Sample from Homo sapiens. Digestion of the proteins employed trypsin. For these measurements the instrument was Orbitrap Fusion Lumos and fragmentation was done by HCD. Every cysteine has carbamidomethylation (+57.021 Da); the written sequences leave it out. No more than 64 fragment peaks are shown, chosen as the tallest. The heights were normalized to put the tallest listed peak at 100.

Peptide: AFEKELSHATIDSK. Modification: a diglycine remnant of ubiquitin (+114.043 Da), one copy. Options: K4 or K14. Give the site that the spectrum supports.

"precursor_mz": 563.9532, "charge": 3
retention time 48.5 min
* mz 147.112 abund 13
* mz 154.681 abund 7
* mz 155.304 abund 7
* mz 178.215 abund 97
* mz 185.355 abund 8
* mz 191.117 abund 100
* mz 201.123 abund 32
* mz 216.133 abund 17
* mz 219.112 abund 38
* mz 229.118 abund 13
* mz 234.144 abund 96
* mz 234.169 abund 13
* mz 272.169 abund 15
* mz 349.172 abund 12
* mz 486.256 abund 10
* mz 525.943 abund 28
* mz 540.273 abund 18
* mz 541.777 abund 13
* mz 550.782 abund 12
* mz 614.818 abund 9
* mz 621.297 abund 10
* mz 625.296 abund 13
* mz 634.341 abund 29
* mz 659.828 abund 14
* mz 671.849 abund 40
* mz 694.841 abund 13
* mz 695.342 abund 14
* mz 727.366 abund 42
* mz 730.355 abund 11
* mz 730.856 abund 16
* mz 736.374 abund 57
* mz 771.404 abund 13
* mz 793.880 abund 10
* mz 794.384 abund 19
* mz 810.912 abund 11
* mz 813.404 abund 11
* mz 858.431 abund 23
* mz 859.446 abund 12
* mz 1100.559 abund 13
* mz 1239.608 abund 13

The site is K4: AFEK[GG]ELSHATIDSK. The site that agrees with y2 at 234.144, y6 at 634.341 and y8 at 858.431 is K4 and not K14.

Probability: 0.99
Fragment ions:
- y1, 147.11
- y2, 234.14
- y3, 349.17
- y6, 634.34
- y7, 771.40
- y8, 858.43
- y9++, 486.26
- y10, 1100.56
- y10++, 550.78
- y11++, 671.85
- y12++, 736.37
- y13+++, 540.27
- b2, 219.11
- y2-H2O, 216.13
- y10-H2O++, 541.78
- y12-H2O++, 727.37
- a2, 191.12
- internal LS, 201.12
- internal ID, 229.12